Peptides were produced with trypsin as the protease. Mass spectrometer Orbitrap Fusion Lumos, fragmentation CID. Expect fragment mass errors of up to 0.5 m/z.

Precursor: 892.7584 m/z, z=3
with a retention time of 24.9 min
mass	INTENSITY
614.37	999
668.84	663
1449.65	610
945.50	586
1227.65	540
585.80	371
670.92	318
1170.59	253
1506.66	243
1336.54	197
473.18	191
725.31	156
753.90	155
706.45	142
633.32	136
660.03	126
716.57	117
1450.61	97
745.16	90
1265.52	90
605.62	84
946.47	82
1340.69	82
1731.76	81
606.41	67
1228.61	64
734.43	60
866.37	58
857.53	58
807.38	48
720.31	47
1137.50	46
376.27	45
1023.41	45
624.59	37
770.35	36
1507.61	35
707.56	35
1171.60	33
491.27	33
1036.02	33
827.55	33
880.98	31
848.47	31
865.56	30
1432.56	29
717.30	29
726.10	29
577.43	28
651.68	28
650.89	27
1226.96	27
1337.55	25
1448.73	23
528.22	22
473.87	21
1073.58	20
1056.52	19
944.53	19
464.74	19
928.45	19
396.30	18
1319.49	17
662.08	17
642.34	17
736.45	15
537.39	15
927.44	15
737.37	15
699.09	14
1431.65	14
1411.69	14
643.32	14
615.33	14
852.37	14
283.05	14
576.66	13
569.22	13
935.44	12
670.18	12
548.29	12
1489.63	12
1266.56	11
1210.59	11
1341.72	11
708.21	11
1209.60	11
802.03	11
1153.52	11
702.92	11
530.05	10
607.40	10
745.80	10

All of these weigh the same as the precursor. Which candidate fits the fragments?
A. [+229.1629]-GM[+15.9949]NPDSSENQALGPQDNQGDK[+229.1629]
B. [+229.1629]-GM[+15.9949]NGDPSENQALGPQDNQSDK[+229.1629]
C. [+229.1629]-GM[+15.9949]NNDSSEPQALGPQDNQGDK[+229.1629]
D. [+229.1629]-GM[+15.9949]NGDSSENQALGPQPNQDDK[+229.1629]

D, sequence [+229.1629]-GM[+15.9949]NGDSSENQALGPQPNQDDK[+229.1629]. Matched b and y ions per candidate: 6 for A, 8 for B, 6 for C and 32 for D.

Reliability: high, 99%
Labelled peaks:
y(1) 376.27
y(6) 2+ or y(2)-H2O 473.18
y(2) 491.27
y(8) 2+ 585.80
y(9) 2+ 614.37
b(10) 2+ 633.32
b(11)-H2O 2+ 660.03
b(11) 2+ 668.84
y(10) 2+ 670.92
y(11) 2+ 706.45
b(12)-H2O 2+ 716.57
b(5) 720.31
b(12) 2+ 725.31
y(4) 734.43
b(13)-H2O 2+ 745.16
b(13) 2+ 753.90
y(12) 2+ 770.35
b(6) 807.38
y(13) 2+ 827.55
y(5) 848.47
b(15)-H2O 2+ 857.53
y(6) 945.50
y(6) 13C 946.47
b(8) 1023.41
b(18) 2+ 1036.02
y(7) 1073.58
b(9) 1137.50
y(8) 1170.59
y(8) 13C 1171.60
y(9) 1227.65
y(9) 13C 1228.61
b(10) 1265.52
b(10) 13C 1266.56
b(11) 1336.54
b(11) 13C 1337.55
y(10) 1340.69
y(10) 13C 1341.72
y(11) 1411.69
b(12)-NH3 1432.56
b(12) 1449.65
b(12) 13C 1450.61
b(13) 1506.66
b(13) 13C 1507.61
b(15) 1731.76